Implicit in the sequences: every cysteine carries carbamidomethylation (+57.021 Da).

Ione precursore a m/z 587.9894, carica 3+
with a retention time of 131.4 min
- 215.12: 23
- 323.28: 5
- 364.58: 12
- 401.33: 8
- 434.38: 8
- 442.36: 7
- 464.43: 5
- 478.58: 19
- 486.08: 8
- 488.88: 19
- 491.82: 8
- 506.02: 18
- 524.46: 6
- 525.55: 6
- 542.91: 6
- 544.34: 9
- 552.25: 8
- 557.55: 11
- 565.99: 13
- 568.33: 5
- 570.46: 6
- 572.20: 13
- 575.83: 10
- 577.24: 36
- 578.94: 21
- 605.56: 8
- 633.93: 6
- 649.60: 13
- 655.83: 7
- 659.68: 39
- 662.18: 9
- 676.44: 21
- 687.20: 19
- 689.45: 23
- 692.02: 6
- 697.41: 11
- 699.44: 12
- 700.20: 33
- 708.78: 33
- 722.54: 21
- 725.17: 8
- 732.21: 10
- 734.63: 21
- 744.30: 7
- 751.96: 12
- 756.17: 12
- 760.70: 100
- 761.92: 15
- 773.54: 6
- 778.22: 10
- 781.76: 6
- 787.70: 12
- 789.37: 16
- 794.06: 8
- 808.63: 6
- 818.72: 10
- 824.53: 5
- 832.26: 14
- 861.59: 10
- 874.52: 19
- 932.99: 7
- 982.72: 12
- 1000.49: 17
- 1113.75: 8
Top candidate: LGAAMGADITVLSQSLSK (moderate, 70%); else IGAAMGADITVLSQSLSK (very weak, 30%)
The I/L forms fit the peaks equally well.
Fragment matches, taking the likeliest candidate: 434.38 y4 | 442.36 b10-H2O^2 | 491.82 b11-H2O^2 | 544.34 y5-H2O or a7 | 557.55 b12^2 | 572.20 b7 | 655.83 b14-H2O^2 | 659.68 y13^2 | 687.20 b8 | 699.44 b15-H2O^2 | 708.78 b15^2 | 744.30 y7-H2O | 751.96 y15-H2O^2 | 760.70 y15^2 | 808.63 b17^2 | 861.59 y8 | 1000.49 b11 | 1113.75 b12

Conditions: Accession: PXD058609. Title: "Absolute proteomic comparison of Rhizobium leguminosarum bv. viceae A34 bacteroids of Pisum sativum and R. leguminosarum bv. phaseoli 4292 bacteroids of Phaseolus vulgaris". Bacteroid proteomes of near isogenic Rhizobium leguminosarum strains were compared between pea nodules (bv. viciae A34) and common bean nodules (bv. phaseoli 4292). Absolute protein abundance was measured with a Hi3 spike-in standard, using three biological replicates each run three times. The sample: material: root nodule bacteroids. Cleaved with trypsin. Which instrument and fragmentation? LTQ Orbitrap and CID. The fragment scans are low resolution (about ±0.5 m/z).